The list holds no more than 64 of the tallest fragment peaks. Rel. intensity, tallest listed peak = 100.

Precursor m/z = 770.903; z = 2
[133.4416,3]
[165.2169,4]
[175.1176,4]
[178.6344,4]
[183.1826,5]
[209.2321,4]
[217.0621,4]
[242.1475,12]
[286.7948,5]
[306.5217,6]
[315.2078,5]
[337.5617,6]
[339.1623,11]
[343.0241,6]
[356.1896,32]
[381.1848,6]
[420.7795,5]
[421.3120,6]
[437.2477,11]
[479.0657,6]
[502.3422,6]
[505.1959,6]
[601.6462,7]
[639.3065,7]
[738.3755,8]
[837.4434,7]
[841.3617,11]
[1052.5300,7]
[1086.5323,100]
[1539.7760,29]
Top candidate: QLNVPGGTVDAQDVK (confidence 0.90)
Mods: none; Molecular formula: C65H109N19O24; Share of listed intensity explained: 52%; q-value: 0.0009; Neutral mass: 1539.791 Da
Fragment annotation: b2 242.1475, b3-NH3 339.1623, b3 356.1896, b4-H2O 437.2477, b11 1052.5300, y11 1086.5323

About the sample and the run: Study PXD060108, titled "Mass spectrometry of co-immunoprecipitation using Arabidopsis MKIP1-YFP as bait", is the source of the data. The sample was prepared from Arabidopsis thaliana. The sample: strain: Col-0; extract: anti-YFP co-immunoprecipitate. The protein sample was treated with trypsin for digestion. Run on Q Exactive. Charge deconvolution was applied to those fragments whose charge was readable.